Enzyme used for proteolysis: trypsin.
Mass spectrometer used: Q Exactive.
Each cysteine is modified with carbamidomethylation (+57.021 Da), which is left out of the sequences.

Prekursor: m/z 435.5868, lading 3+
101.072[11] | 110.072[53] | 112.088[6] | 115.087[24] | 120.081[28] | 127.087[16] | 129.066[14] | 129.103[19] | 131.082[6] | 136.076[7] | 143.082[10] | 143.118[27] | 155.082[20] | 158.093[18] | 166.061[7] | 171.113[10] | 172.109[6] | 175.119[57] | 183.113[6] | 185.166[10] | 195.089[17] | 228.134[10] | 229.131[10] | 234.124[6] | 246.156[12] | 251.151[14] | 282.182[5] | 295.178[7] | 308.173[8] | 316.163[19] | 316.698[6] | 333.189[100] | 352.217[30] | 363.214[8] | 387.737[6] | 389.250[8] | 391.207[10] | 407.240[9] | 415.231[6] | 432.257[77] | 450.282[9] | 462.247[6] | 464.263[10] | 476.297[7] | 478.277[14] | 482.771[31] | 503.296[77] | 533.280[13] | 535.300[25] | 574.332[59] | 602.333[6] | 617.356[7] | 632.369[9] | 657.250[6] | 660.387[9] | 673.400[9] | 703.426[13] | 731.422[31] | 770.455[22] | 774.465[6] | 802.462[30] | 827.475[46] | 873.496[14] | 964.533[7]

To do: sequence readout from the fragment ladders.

Taking the precursor at m/z 435.5868 with its charge of 3+, we get a neutral mass of 1303.739 Da.

We read the y series from the C-terminus, starting from water plus a proton (19.018):
y1 175.119: +156.101 = R
y2 246.156: +71.037 = A
y3 333.189: +87.033 = S
y4 432.257: +99.068 = V
y5 503.296: +71.039 = A
y6 574.332: +71.036 = A
y7 673.400: +99.068 = V
y8 770.455: +97.055 = P
y9 827.475: +57.020 = G
y10 964.533: +137.058 = H
Taking the last y ion from MH+ leaves 340.21 = a gap of unknown composition

Stepping through the b ions from the N-terminus, beginning from a proton (1.007):
b? 129.066: +128.059 = a gap, perhaps Q, or A + G
b? 228.134: +99.068 = V
b? 478.277: +250.143 = a gap, perhaps H + L/I
b? 535.300: +57.023 = G
b? 731.422: +196.122 = a gap, perhaps P + V
b? 802.462: +71.040 = A
b? 873.496: +71.034 = A

Across the two ladders, b 228.134 to the complement of y 964.533: 113.09 = L/I

These steps get as far as [128.059 Da]VLHGPVAAVSAR, leaving the gaps open. Mass does not tell L from I, so L stands for either.

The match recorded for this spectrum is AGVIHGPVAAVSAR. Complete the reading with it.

Gap 128.059 -> AG (128.059)
The whole peptide comes to 1303.736 Da, against 1303.739 measured.

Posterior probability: 0.99
Peak annotations:
- 175.119: y1
- 246.156: y2
- 333.189: y3
- 432.257: y4
- 503.296: y5
- 574.332: y6
- 673.400: y7
- 770.455: y8
- 827.475: y9
- 964.533: y10
- 482.771: y10²⁺
- 617.356: y13²⁺
- 129.066: b2
- 228.134: b3
- 478.277: b5
- 535.300: b6
- 731.422: b8
- 802.462: b9
- 873.496: b10
- 158.093: y1-NH3
- 229.131: y2-NH3
- 316.163: y3-NH3
- 415.231: y4-NH3
- 101.072: a2
- 450.282: a5
- 703.426: a8
- 774.465: a9
- 115.087: internal AA-CO
- 127.087: internal GP-CO
- 143.082: internal AA
- 143.118: internal VA-CO
- 155.082: internal GP
- 171.113: internal VA
- 195.089: internal HG
- 251.151: internal IH
- 308.173: internal IHG
- 391.207: internal HGPV
- 407.240: internal GVIH
- 110.072: H immonium
- 112.088: R-NH3 immonium